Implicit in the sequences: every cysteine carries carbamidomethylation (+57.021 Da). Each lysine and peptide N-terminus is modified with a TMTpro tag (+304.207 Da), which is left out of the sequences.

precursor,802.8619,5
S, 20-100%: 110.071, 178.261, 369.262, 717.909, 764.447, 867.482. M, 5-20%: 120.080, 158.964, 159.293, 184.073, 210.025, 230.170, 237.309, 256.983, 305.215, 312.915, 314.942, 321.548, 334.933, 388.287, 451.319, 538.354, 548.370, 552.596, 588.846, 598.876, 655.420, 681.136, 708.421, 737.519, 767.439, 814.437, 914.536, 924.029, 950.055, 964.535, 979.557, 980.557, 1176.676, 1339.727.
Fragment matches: y1 +K at 451.319, y2 +S at 538.354, y4 +PE at 764.447, y5++ +K at 598.876, y6++ +I at 655.420, y10++ at 914.536, y11++ +A at 950.055, b1 +K at 737.519, b1++ at 369.262, b7++ at 717.909, b8++ +V at 767.439, b10++ +AE at 867.482, b11++ +I at 924.029, b16+++ at 814.437, b12-NH3++ at 979.557, immonium H at 110.071, immonium F at 120.080, tag ion at 305.215
Top candidate: KPLQEDDVAEIQHAEEFLIKPESK
Conf.: 99%
Other contenders: none close
Error: +5.3 ppm
Bond coverage: 13 of 23
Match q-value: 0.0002
From protein: H/ACA ribonucleoprotein complex subunit DKC1 (Dkc1, Q9ESX5)
Position in protein: 20-43
Measured neutral mass: 4009.273 Da

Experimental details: The sample was taken from Mus musculus. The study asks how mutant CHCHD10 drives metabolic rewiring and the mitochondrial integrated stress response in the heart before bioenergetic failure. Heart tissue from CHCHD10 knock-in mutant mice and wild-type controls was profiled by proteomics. Conditions of this sample: material: heart. Digested with trypsin. The peptide ions were fragmented by HCD; the mass spectrometer was Orbitrap Fusion Lumos.